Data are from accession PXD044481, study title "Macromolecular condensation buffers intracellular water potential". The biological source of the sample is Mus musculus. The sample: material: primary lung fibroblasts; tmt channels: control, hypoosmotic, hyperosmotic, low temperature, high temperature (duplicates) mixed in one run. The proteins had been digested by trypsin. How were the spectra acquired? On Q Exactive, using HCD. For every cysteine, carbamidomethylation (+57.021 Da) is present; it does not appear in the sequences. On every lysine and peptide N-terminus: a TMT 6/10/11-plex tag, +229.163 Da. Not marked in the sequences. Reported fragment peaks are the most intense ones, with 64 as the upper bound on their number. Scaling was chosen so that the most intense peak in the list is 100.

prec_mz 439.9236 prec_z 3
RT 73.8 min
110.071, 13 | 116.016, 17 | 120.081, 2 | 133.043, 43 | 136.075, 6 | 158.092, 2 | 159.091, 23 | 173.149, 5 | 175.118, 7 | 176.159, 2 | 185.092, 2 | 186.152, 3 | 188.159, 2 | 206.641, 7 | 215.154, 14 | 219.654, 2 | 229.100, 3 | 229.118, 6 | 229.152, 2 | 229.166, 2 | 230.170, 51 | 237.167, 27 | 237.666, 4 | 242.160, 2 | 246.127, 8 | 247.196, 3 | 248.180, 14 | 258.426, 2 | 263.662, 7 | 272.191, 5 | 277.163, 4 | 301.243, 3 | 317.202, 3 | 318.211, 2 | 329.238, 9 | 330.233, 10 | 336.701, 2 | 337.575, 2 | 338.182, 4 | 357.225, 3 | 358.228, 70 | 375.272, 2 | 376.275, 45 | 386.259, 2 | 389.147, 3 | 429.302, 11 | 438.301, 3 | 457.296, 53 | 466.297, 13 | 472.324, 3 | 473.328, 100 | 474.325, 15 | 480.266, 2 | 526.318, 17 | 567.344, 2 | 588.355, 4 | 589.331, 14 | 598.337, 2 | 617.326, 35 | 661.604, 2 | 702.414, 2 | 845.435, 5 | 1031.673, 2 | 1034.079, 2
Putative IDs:
1) QVCIDPK (99%)
Elemental formula: C52[13C]8H102N12[15N]2O16S; Error: -2.9 ppm; Explained intensity: 65%; Bonds covered: 6 of 6; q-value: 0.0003; Species: Mus musculus; Precursor neutral mass: 1316.749 Da
Fragment annotation:
376.275 → y1
473.328 → y2
237.167 → y2²⁺
588.355 → y3
358.228 → b1
457.296 → b2
617.326 → b3
845.435 → b5
330.233 → a1
429.302 → a2
589.331 → a3
229.118 → int(ID)
389.147 → int(CID)
133.043 → imm C(cam)
230.170 → cleaved tag